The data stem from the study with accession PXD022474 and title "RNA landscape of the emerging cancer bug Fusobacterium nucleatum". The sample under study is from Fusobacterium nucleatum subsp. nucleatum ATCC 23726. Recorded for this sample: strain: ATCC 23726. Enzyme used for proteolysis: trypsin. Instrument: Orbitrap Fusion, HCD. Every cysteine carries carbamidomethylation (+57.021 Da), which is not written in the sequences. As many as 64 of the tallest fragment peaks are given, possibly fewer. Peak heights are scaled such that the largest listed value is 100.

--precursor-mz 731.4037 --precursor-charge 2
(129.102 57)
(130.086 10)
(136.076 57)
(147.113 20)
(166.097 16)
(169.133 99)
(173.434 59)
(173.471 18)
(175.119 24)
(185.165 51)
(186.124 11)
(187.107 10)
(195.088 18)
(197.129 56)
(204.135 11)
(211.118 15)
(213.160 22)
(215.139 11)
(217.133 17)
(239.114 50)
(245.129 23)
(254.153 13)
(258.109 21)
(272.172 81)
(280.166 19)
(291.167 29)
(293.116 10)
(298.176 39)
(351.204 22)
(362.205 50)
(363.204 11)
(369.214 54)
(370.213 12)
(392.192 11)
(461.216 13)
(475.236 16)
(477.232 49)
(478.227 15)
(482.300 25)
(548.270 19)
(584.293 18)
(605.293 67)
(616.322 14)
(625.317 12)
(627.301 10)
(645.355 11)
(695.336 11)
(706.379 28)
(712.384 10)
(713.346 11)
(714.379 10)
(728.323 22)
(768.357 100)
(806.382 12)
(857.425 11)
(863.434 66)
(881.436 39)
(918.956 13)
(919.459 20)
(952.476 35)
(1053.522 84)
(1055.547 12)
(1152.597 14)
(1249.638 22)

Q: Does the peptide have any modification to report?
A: Yes. To report: deamidation on N11.

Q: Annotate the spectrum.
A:
* 768.357 = y8
* 169.133 = int. PV-CO
* 1053.522 = y11
* 605.293 = y7
* 863.434 = y9-H2O
* 129.102 = y1-H2O
* 136.076 = Imm-Y
* 197.129 = int. PV
* 369.214 = int. PVTA
* 185.165 = a2
* 362.205 = y4
* 477.232 = y5
* 881.436 = y9
* 298.176 = int. PVT
* 952.476 = y10
* 291.167 = y3
* 482.300 = int. PVTAI
* 1249.638 = y13
* 213.160 = b2
* 258.109 = int. AN(+0.98)A
* 147.113 = y1
* 548.270 = y6
* 280.166 = int. PVT-H2O
* 616.322 = y13-H2O^2+
* 1152.597 = y12
* 625.317 = y13^2+
* 186.124 = y2-H2O
* 204.135 = y2
* 130.086 = y1-NH3
* 187.107 = y2-NH3

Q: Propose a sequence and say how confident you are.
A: VLPVTAIYGAN(+0.98)ASGK, 99%

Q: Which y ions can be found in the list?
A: y1, y2, y3, y4, y5, y6, y7, y8, y9, y10, y11, y12 and y13.

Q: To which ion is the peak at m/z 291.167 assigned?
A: Assignment for m/z 291.167: y3, i.e. the last 3 residues (SGK), charge 1+.

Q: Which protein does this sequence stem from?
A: ATPase AAA-type core domain-containing protein (HMPREF0397_1131, D5RD46), residues 41 to 55.

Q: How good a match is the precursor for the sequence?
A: m/z (calc) = 731.4010; error = +3.7 ppm.